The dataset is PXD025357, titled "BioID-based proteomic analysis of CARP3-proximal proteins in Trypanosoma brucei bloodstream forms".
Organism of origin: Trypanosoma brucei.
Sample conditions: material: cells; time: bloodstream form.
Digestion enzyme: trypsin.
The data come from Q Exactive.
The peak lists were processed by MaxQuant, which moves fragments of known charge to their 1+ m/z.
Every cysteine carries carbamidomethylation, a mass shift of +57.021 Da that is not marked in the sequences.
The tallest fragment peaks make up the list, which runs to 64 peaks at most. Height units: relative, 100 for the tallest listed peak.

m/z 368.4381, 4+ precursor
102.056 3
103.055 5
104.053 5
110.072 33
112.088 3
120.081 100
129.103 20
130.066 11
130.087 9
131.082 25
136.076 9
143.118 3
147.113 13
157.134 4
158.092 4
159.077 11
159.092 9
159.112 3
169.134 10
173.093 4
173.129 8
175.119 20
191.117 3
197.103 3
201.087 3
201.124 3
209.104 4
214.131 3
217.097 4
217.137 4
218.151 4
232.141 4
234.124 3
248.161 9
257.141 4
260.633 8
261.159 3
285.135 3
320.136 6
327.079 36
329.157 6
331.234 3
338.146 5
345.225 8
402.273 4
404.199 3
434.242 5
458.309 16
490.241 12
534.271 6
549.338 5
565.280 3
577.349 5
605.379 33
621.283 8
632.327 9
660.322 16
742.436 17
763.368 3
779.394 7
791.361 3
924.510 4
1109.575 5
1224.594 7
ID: VFDGRPPHMWTK
Estimated probability: 0.99
PTMs: none | Calculated mass: 1469.7238 Da | Precursor error: -0.3 ppm | Explained intensity: 37% | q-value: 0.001 | Source protein: Retrotransposon hot spot (RHS) protein, putative (3B10.180, Q584M8) | Position in protein: 220-231 | Organism: Trypanosoma brucei | Observed mass: 1469.723 Da
Peak labels:
ion	m/z
imm M	104.053
imm H	110.072
imm R-NH3	112.088
imm F	120.081
y1-H2O	129.103
y1-NH3	130.087
y1	147.113
imm W	159.092
y2	248.161
internal-DGR	329.157
y3	434.242
y4	565.280
y9	1109.575
y10	1224.594